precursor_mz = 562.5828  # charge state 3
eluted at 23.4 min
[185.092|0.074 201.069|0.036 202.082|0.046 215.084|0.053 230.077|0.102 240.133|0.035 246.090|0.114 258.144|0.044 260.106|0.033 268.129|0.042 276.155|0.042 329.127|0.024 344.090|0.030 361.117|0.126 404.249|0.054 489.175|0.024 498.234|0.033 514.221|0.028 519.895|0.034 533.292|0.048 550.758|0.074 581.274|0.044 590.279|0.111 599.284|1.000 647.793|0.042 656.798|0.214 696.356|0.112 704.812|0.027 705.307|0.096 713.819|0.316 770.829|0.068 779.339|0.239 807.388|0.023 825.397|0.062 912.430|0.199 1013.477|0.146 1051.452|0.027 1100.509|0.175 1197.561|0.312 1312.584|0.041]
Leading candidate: GAMNDPSTSEYEKEK [0.99]
Calculated mass: 1684.7250 Da
Explained intensity: 93%
Bond coverage: 12 of 14
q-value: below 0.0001
Protein: Mitochondrial heat shock protein 60-like protein (CTHT_0006080, G0RYB3)
Order not shown by the fragments: G1-A2, E14-K15
Annotation: 185.092 is int(PS) | 202.082 is int(ND-CO) | 230.077 is int(ND) | 246.090 is int(MN) | 258.144 is y2-H2O | 260.106 is b3 | 276.155 is y2 | 361.117 is int(MND) | 404.249 is y3 | 489.175 is b5 | 498.234 is y8-H2O++ | 519.895 is y13+++ | 533.292 is y4 | 550.758 is y9++ | 590.279 is y10-H2O++ | 599.284 is y10++ | 647.793 is y11-H2O++ | 656.798 is y11++ | 696.356 is y5 | 704.812 is y12-H2O++ | 705.307 is y12-NH3++ | 713.819 is y12++ | 770.829 is y13-NH3++ | 779.339 is y13++ | 807.388 is y6-H2O | 825.397 is y6 | 912.430 is y7 | 1013.477 is y8 | 1100.509 is y9 | 1197.561 is y10 | 1312.584 is y11

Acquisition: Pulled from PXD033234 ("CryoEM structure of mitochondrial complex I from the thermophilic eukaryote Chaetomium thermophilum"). The sample was taken from Thermochaetoides thermophila. Experimental condition: material: purified mitochondrial complex I. Digested with trypsin. The instrument in this experiment was Orbitrap Fusion Lumos; ions were fragmented by HCD.